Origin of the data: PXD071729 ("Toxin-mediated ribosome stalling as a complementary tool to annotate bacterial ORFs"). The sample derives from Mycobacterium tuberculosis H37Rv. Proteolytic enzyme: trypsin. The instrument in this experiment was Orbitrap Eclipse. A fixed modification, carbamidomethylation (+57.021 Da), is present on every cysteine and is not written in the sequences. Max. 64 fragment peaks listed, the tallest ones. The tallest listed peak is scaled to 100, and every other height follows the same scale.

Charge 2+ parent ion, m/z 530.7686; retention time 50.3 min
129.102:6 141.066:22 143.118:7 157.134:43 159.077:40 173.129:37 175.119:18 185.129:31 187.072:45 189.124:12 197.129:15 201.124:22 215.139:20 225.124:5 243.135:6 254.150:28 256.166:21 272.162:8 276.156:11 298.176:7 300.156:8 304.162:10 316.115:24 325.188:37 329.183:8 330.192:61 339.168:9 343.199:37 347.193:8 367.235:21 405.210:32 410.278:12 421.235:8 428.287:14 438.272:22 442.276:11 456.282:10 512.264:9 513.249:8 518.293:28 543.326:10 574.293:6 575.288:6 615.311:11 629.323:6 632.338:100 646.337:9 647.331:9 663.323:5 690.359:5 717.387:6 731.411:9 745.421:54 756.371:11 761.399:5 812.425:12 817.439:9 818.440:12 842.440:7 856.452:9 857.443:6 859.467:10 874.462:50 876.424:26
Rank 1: GEEINLTER (0.99)
Monoisotopic mass: 1059.5197 Da; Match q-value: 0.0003; Source protein: Antitoxin VapB35 (vapB35, P9WF17); Position in protein: 23-31; Protein's organism: Mycobacterium tuberculosis; Precursor neutral mass: 1059.523 Da
Assignments: a2 at 159.08; y1 at 175.12; b2 at 187.07; y2 at 304.16; b3 at 316.12; int(NLT) at 329.18; y3 at 405.21; y4 at 518.29; y5-NH3 at 615.31; y5 at 632.34; y6 at 745.42; y7-H2O at 856.45; y7-NH3 at 857.44; y7 at 874.46
Apparently also in the isolation window: AIDAM[+15.9949]TPIGR [z=2] - b2 at 185.13; b3 at 300.16; y4 at 442.28; y5 at 543.33; y6 at 690.36; y7 at 761.40; y8 at 876.42